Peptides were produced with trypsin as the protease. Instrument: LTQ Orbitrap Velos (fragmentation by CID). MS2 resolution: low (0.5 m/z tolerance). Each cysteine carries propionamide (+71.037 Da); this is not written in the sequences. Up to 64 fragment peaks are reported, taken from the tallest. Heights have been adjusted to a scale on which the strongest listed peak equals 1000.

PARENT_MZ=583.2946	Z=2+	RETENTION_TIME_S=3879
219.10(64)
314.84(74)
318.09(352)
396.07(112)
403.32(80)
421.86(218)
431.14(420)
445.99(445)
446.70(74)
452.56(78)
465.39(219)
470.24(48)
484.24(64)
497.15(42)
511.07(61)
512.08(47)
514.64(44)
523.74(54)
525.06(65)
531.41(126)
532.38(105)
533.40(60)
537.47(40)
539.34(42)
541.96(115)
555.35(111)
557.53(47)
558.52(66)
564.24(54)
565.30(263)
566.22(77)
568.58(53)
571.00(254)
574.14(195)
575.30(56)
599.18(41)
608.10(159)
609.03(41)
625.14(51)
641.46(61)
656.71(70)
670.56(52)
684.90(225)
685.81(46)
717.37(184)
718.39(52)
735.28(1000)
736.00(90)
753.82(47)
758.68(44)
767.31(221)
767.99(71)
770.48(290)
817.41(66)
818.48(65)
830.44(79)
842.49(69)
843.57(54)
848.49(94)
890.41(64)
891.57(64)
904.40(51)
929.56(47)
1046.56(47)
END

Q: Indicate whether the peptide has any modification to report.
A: Yes - oxidation on M9.

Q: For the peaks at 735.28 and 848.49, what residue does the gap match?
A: The peaks are 113.21 apart, matching leucine or isoleucine (L/I) with residue mass 113.08.

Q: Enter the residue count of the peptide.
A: Its length is 10 residues.

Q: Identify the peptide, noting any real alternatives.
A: AFVLPLEEM(ox)T
Conf.: almost certain, 99%

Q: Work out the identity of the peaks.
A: 396.07 (y3); 525.06 (y4); 735.28 (y6); 848.49 (y7); 219.10 (b2); 318.09 (b3); 431.14 (b4); 641.46 (b6); 770.48 (b7); 1046.56 (b9); 717.37 (y6-H2O); 830.44 (y7-H2O); 929.56 (y8-H2O); 403.32 (a4); 574.14 (p-H2O++); 718.39 (y6-H2O iso1)

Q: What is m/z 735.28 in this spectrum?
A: The ion observed at m/z 735.28 is y6. It represents the last 6 residues (PLEEMT), charge 1+.